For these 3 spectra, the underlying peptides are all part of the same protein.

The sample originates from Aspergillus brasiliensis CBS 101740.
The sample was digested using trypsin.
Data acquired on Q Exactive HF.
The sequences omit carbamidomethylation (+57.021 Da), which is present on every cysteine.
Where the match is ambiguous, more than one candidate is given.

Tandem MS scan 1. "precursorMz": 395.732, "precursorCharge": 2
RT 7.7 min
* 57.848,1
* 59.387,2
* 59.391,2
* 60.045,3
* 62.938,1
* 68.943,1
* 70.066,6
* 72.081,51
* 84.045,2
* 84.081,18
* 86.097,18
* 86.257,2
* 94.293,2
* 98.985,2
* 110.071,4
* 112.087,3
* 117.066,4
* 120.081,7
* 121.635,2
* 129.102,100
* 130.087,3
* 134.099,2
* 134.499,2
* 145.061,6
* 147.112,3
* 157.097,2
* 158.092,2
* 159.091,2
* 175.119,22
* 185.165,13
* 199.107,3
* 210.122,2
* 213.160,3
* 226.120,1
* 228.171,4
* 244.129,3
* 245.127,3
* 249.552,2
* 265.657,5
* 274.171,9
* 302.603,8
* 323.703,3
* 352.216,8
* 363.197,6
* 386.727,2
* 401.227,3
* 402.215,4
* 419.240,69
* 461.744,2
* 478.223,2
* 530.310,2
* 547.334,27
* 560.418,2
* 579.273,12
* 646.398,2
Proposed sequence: SGVKPFR (confidence 98%)
Assignments: 60.045 a1, 70.066 immonium P, 72.081 immonium V, 84.081 immonium K-NH3, 112.087 immonium R-NH3, 117.066 a2, 120.081 immonium F, 129.102 int. GV-CO, 145.061 b2, 157.097 int. GV, 158.092 y1-NH3, 175.119 y1, 226.120 b3-H2O, 228.171 int. VK, 244.129 b3, 245.127 int. PF, 265.657 y4-NH3++, 274.171 y4++, 323.703 y5++, 352.216 y6++, 386.727 p-H2O++, 401.227 y3-H2O, 402.215 y3-NH3, 419.240 y3, 530.310 y4-NH3, 547.334 y4, 646.398 y5

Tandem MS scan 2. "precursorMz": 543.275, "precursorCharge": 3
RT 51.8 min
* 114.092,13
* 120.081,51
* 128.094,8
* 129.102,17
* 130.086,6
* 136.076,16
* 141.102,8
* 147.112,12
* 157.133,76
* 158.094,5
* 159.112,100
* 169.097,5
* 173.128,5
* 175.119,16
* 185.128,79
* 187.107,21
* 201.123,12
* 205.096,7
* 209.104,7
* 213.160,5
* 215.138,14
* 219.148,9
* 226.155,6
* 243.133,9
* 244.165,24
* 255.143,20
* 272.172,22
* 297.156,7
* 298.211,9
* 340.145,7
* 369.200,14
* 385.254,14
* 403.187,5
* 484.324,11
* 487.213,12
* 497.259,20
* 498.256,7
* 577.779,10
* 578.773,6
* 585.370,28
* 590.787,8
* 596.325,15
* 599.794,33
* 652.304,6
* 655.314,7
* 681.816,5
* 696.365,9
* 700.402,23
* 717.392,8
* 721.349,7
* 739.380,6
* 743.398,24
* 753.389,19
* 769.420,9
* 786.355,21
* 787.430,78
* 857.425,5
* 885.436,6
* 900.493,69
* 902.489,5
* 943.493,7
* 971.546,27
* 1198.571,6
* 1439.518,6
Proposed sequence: HAMFLADVFVQGHR (confidence 99%)
Assignments: 120.081 immonium F, 158.094 y1-NH3, 175.119 y1, 209.104 b2, 340.145 b3, 369.200 y3, 487.213 b4, 497.259 y4, 596.325 y5, 743.398 y6, 786.355 b7, 885.436 b8

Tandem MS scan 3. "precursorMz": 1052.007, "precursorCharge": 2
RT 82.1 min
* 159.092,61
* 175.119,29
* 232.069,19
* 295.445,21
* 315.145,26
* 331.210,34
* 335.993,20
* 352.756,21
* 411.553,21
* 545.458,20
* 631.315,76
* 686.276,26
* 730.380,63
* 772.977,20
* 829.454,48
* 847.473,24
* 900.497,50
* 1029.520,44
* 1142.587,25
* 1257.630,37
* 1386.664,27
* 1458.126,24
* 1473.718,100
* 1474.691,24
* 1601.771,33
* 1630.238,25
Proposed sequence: DSLWQSEDLEAVVGQDVGR (confidence 99%)
Assignments: 159.092 immonium W, 175.119 y1, 315.145 int. WQ, 331.210 y3, 631.315 y6, 730.380 y7, 829.454 y8, 900.497 y9, 1029.520 y10, 1257.630 y12, 1386.664 y13, 1473.718 y14, 1601.771 y15

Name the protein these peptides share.
Fatty acid synthase subunit beta (ASPBRDRAFT_194025, A0A1L9UV02).